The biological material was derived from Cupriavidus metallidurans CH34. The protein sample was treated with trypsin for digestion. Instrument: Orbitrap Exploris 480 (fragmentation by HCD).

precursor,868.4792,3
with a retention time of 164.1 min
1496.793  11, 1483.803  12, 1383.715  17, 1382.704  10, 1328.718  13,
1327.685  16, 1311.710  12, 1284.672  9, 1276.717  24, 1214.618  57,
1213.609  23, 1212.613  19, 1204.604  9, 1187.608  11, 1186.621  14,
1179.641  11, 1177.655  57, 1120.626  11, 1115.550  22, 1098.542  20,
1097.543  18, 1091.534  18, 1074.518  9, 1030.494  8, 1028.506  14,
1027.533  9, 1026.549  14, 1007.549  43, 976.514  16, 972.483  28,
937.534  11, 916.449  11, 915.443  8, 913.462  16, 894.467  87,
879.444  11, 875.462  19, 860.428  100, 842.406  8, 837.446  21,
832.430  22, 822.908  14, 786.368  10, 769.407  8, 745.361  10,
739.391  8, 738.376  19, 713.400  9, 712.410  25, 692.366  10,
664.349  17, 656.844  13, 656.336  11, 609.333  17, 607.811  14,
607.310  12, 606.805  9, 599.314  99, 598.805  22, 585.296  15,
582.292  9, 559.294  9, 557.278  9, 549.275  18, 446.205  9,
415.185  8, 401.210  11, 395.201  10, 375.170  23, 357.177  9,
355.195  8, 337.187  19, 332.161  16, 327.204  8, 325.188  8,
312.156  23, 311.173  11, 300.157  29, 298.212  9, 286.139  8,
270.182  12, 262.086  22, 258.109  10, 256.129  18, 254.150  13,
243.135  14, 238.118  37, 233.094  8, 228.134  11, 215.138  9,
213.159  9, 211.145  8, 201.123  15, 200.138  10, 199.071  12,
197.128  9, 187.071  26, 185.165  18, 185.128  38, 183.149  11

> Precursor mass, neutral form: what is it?
2602.416 Da, i.e. (m/z − 1.00728) × 3.

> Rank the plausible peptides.
RAEAEFGVPASVIVGIIGVETIYGR
Chance of being right: 99%

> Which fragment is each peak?
395.201 y3
609.333 y5
738.376 y6
837.446 y7
894.467 y8
1007.549 y9
1120.626 y10
1177.655 y11
1276.717 y12
557.278 b5
860.428 b8
1028.506 b10
1115.550 b11
1214.618 b12
607.811 b12(2+)
1327.685 b13
664.349 b13(2+)
1483.803 b15
1179.641 y23-H2O(2+)
842.406 b8-H2O
1097.543 b11-H2O
1098.542 b11-NH3
549.275 b11-H2O(2+)
598.805 b12-H2O(2+)
832.430 a8
1186.621 a12
238.118 int. PAS-H2O
254.150 int. GVP
256.129 int. PAS
270.182 int. IVG
286.139 int. GVE
325.188 int. GVPA
355.195 int. VPAS
Probably mixed in: GELGEVAIM[Oxidation]NLADALDTYIPTPER/3 at m/z 868.77, with b2 187.071, b3 300.157, b4 357.177, y5 599.314, b8 769.407, y7 875.462, y8 976.514, y9 1091.534